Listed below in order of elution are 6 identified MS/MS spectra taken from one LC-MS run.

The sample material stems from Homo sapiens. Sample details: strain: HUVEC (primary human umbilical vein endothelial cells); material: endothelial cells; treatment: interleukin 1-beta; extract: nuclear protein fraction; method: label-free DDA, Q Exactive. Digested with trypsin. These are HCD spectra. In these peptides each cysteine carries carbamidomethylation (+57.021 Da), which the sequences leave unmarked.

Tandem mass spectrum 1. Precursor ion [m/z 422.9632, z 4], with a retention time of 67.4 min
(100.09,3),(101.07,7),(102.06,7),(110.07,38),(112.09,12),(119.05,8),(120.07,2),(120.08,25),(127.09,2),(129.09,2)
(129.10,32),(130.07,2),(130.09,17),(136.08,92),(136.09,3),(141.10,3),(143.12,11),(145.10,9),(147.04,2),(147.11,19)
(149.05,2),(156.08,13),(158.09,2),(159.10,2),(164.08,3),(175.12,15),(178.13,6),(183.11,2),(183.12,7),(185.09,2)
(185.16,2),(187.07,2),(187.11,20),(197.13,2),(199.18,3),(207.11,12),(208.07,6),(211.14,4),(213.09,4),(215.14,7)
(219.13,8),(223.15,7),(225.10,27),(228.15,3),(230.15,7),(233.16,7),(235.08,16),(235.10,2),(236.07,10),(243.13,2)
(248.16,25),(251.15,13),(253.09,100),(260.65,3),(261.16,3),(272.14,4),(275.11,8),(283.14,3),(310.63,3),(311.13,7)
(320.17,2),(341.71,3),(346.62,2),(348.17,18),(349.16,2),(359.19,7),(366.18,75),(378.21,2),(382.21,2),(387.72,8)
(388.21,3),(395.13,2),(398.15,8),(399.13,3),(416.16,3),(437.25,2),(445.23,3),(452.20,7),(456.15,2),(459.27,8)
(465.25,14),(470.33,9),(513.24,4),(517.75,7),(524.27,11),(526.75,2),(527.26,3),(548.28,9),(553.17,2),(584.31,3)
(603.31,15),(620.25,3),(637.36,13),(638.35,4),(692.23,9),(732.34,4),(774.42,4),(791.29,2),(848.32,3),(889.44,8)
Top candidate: DHLVTAYN[Deamidated]HLFETK
Certainty: almost certain
Error: +1.8 ppm
Share of listed intensity explained: 65%
Residues the ladder does not order: D1-H2, T5-Y7, F11-E12
Fragment annotation:
  102.06 imm. E
  110.07 imm. H
  120.08 imm. F
  129.10 y(1)-18
  130.09 y(1)-17
  136.08 imm. Y
  147.11 y(1)
  223.15 internal HL-28
  225.10 a(2)
  230.15 y(2)-18
  233.16 internal LF-28
  235.08 b(2)-18
  248.16 y(2)
  251.15 internal HL
  253.09 b(2)
  261.16 internal LF
  348.17 b(3)-18
  359.19 y(3)-18
  366.18 b(3)
  387.72 y(6)(2+)
  416.16 internal YN[Deamidated]H
  437.25 a(4)
  445.23 y(7)(2+)
  465.25 b(4)
  513.24 internal N[Deamidated]HLF
  517.75 b(9)-18(2+)
  524.27 y(4)
  526.75 b(9)(2+)
  527.26 b(9)(2+) 13C
  548.28 b(5)-18
  637.36 y(5)
  774.42 y(6)
  889.44 y(7)

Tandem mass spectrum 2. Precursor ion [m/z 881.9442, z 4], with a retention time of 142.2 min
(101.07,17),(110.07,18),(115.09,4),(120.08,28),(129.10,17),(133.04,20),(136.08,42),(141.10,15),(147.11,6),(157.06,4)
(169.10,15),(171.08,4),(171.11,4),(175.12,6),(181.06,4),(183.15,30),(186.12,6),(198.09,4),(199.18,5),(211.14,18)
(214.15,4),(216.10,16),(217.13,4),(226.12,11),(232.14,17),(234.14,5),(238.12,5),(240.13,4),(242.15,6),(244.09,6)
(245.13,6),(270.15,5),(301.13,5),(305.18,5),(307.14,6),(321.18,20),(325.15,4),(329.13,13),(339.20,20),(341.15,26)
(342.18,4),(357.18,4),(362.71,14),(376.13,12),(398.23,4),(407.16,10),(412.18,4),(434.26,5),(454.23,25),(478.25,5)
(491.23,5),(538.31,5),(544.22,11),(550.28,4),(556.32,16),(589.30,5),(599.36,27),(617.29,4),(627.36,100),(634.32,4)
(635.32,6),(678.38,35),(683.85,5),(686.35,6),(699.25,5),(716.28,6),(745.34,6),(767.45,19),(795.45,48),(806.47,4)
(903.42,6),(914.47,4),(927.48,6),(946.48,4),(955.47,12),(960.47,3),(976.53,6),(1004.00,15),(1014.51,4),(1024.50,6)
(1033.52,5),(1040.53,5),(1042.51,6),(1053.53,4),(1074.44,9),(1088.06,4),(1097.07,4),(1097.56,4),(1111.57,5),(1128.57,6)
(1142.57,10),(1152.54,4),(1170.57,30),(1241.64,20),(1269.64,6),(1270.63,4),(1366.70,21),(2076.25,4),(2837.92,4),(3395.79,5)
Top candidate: RGQLTAPACSQVPLQDYQSALEASM[Oxidation]KPFISSK
Certainty: almost certain
Error: +1.1 ppm
Share of listed intensity explained: 76%
Residues the ladder does not order: R1-Q3, L4-T5, L14-E22, S24-M25, P27-F28
Fragment annotation:
  101.07 imm. Q
  120.08 imm. F
  129.10 y(1)-18
  133.04 imm. C(cam)
  136.08 imm. Y
  141.10 internal AP-28
  147.11 y(1)
  169.10 internal AP
  183.15 internal PL-28
  198.09 internal SQ-18
  211.14 internal PL
  214.15 internal QL-28
  216.10 internal SQ
  217.13 internal PF-28
  234.14 y(2)
  240.13 internal APA
  242.15 internal QL
  244.09 internal QD
  245.13 internal PF
  270.15 b(5)-17(2+)
  305.18 b(6)-18(2+)
  321.18 y(3)
  329.13 internal PAC
  339.20 internal PLQ
  342.18 b(3)
  357.18 internal LQD
  362.71 b(7)(2+)
  376.13 internal CSQ
  398.23 b(8)(2+)
  407.16 internal QDY
  434.26 y(4)
  454.23 internal PLQD
  478.25 b(9)(2+)
  538.31 b(5)-18
  544.22 internal PACSQ
  556.32 b(5)
  599.36 a(6)
  617.29 internal PLQDY
  627.36 b(6)
  635.32 b(12)(2+)
  678.38 y(6)
  683.85 b(13)(2+)
  767.45 a(8)
  795.45 b(8)
  806.47 y(7)
  955.47 b(9)
  1014.51 a(10)
  1024.50 b(10)-18
  1040.53 y(9)
  1042.51 b(10)
  1111.57 y(10)
  1128.57 y(20)(2+)
  1142.57 a(11)
  1152.54 b(11)-18
  1170.57 b(11)
  1241.64 a(12)
  1269.64 b(12)
  1366.70 b(13)

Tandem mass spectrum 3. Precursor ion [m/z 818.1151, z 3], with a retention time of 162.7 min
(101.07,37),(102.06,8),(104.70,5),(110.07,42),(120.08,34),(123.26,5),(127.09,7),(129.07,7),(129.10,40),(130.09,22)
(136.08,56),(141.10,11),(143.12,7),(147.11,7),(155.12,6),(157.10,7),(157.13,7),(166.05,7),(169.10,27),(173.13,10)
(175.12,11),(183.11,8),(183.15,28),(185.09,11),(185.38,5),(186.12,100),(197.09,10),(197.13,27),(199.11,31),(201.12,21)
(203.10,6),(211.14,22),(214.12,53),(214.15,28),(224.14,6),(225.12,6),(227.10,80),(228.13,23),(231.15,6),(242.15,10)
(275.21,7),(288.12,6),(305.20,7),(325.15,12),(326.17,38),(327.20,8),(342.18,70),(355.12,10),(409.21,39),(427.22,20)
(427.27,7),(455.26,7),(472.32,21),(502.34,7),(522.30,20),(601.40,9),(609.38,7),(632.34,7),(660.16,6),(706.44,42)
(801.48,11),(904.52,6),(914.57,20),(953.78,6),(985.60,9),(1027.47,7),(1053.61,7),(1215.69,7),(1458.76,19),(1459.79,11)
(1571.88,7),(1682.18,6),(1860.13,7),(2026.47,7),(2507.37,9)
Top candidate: NVQLPEVTINEETALAEVNLKK
Certainty: almost certain
Error: +0.6 ppm
Share of listed intensity explained: 40%
Residues the ladder does not order: N1-V2, P5-T8, N10-E11, E12-T13, A16-E17, N19-L20
Fragment annotation:
  101.07 imm. Q
  102.06 imm. E
  129.10 y(1)-18
  130.09 y(1)-17
  147.11 y(1)
  186.12 a(2)
  197.09 b(2)-17
  214.12 b(2)
  275.21 y(2)
  325.15 b(3)-17
  326.17 internal PEV
  327.20 internal VNL
  342.18 b(3)
  427.22 internal PEVT
  455.26 b(4)
  502.34 y(4)
  601.40 y(5)
  801.48 y(7)
  914.57 y(8)
  985.60 y(9)
  1215.69 y(11)
  1458.76 y(13)
  1571.88 y(14)

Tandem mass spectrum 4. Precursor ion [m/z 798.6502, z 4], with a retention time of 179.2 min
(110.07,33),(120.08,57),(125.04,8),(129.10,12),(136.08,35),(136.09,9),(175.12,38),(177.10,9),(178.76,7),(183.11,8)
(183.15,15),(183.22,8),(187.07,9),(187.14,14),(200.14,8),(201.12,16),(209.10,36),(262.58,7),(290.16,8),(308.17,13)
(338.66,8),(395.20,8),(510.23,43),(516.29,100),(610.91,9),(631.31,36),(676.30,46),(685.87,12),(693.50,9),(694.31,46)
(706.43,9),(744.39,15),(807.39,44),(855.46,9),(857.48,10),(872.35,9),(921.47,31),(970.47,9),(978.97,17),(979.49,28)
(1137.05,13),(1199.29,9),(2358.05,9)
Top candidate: HAVSDPSILDSLDLNEDEREVLIN[Deamidated]NINR
Certainty: highly likely
Not ruled out: HAVSDPSILDSLDLNEDEREVLINNIN[Deamidated]R (less likely)
Error: -0.8 ppm
Share of listed intensity explained: 66%
Residues the ladder does not order: H1-A2, P6-S7, L9-L12, L14-D17, E18-V21, N25-N27
Fragment annotation for the leading candidate:
  110.07 imm. H
  175.12 y(1)
  183.11 internal SI-18
  201.12 internal SI
  209.10 b(2)
  290.16 b(3)-18
  308.17 b(3)
  338.66 b(7)-18(2+)
  395.20 b(4)
  510.23 b(5)
  516.29 y(4)
  631.31 y(5)
  676.30 b(7)-18
  685.87 y(11)(2+)
  694.31 b(7)
  744.39 y(6)
  807.39 b(8)
  857.48 y(7)
  921.47 y(15)(2+)
  970.47 y(16)-17(2+)
  978.97 y(16)(2+)

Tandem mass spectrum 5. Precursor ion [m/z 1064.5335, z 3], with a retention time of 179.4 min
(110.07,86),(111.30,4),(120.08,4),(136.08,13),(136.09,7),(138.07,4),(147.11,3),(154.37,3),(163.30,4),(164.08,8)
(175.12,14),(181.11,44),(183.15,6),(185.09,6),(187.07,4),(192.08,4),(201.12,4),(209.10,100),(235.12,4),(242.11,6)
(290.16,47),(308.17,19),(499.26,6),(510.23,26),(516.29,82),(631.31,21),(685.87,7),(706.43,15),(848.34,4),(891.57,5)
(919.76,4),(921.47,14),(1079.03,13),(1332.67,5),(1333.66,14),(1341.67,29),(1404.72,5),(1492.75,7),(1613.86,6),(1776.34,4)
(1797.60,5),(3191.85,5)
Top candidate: HAVSDPSILDSLDLNEDEREVLIN[Deamidated]NINR
Certainty: highly likely
Error: +1.4 ppm
Share of listed intensity explained: 77%
Residues the ladder does not order: H1-A2, S4-D5, P6-D10, S11-D13, L14-D17, E18-I23, N25-N27
Fragment annotation:
  110.07 imm. H
  175.12 y(1)
  181.11 a(2)
  185.09 internal PS
  201.12 internal SI
  209.10 b(2)
  290.16 b(3)-18
  308.17 b(3)
  499.26 y(4)-17
  510.23 b(5)
  516.29 y(4)
  631.31 y(5)
  685.87 y(11)(2+)
  921.47 y(15)(2+)
  1079.03 y(18)(2+)
  1341.67 y(23)(2+)

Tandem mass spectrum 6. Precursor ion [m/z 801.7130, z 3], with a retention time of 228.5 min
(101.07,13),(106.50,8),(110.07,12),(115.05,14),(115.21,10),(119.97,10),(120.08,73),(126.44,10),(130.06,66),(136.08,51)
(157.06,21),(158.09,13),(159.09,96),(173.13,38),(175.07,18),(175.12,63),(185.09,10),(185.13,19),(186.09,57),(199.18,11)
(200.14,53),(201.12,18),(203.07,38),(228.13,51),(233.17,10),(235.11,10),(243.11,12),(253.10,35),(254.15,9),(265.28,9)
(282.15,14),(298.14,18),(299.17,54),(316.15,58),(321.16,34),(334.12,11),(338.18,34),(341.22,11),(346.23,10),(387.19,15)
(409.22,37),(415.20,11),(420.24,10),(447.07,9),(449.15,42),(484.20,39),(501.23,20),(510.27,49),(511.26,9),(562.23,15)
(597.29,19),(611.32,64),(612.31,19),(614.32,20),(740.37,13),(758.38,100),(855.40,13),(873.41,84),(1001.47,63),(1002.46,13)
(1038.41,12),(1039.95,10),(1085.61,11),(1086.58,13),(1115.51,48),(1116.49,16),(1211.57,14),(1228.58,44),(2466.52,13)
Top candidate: SDIANILDWM[Oxidation]LNQDFTTAYR
Certainty: almost certain
Error: -1.7 ppm
Share of listed intensity explained: 77%
Residues the ladder does not order: S1-D2, L7-M10
Fragment annotation:
  101.07 imm. Q
  120.08 imm. F
  136.08 imm. Y
  158.09 y(1)-17
  159.09 imm. W
  175.07 a(2)
  175.12 y(1)
  185.13 internal IA
  186.09 internal AN
  200.14 internal NI-28
  203.07 b(2)
  228.13 internal NI
  235.11 internal AY
  243.11 internal NQ
  298.14 b(3)-18
  299.17 internal IAN
  316.15 b(3)
  321.16 y(2)-17
  334.12 internal WM[Oxidation]
  338.18 y(2)
  341.22 internal NIL
  387.19 b(4)
  409.22 y(3)
  415.20 internal LDW
  449.15 internal DWM[Oxidation]
  484.20 b(5)-17
  501.23 b(5)
  510.27 y(4)
  562.23 internal LDWM[Oxidation]
  597.29 b(6)-17
  611.32 y(5)
  614.32 b(6)
  740.37 y(6)-18
  758.38 y(6)
  855.40 y(7)-18
  873.41 y(7)
  1001.47 y(8)
  1115.51 y(9)
  1211.57 y(10)-17
  1228.58 y(10)